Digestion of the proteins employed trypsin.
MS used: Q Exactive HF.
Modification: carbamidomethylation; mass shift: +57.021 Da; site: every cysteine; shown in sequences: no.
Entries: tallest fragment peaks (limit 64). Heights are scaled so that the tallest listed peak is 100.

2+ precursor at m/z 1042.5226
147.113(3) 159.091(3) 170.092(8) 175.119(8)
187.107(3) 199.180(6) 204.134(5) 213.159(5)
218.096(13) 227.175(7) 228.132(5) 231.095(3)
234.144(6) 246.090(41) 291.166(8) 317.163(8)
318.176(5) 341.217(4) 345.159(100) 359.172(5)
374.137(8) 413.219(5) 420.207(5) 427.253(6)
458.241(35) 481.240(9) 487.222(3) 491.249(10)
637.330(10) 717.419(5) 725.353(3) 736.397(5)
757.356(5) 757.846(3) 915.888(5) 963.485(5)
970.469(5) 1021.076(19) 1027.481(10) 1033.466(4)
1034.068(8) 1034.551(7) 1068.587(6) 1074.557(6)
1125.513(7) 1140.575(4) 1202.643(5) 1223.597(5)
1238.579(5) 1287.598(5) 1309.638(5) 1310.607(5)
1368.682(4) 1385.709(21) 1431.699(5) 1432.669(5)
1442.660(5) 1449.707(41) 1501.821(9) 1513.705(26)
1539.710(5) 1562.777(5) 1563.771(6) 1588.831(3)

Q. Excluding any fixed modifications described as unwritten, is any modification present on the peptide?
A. Modified: yes (oxidation on M8 and oxidation on M12).

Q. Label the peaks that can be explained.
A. y1 +K (147.113) | y2 +G (204.134) | y3 +N (318.176) | y4 +Y (481.240) | y6 +GV (637.330) | y7 +V (736.397) | y9 +SM(ox) (970.469) | y10 +G (1027.481) | y11 +I (1140.575) | y12 +M(ox) (1287.598) | y14 +PE (1513.705) | y14++ (757.356) | b2 +NM (246.090) | b3 +V (345.159) | b4 +I (458.241) | y2-NH3 (187.107) | y10-CH4SO (963.485) | y14-CH4SO (1449.707) | y14-CH4SO++ (725.353) | y15-CH4SO (1562.777) | a2 (218.096) | a3 (317.163) | II-CO internal (199.180) | VI internal (213.159) | II internal (227.175) | PEM(ox) internal (374.137) | IPEM(ox) internal (487.222) | y15-CH4SO M+1 (1563.771)

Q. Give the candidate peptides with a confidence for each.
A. NMVIIPEM(ox)IGSM(ox)VGVYNGK
How sure: fairly high, 90%
Alternative assignments: none close